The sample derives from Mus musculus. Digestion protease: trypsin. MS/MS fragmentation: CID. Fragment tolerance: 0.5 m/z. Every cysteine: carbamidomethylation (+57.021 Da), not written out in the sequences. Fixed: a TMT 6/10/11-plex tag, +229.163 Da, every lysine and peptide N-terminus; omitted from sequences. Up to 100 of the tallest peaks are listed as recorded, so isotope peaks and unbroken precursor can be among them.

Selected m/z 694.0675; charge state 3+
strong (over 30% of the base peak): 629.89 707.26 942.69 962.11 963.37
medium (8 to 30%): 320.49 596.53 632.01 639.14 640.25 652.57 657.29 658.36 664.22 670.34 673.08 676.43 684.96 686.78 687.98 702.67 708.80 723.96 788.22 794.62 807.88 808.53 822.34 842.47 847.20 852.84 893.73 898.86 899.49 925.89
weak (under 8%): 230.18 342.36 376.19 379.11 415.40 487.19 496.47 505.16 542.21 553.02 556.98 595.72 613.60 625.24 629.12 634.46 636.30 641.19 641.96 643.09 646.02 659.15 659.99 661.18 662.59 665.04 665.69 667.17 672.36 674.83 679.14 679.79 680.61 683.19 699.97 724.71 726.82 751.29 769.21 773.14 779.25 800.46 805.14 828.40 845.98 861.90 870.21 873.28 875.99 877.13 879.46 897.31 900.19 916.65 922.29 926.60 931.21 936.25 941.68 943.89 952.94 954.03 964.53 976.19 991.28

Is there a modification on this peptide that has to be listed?
None.

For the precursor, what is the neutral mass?
That works out to 2079.181 Da: (m/z − 1.00728) × 3.

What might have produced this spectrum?
GTFESAPGIKEEK, confident, 99%

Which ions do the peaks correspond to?
634.46 → y3
629.89 → y7^2
708.80 → y9^2
847.20 → y11^2
664.22 → b4
751.29 → b5
822.34 → b6
723.96 → b10^2
852.84 → b12^2
665.04 → b4 iso1

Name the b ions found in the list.
b4, b5, b6, b10 and b12.

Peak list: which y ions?
y3, y7, y9 and y11.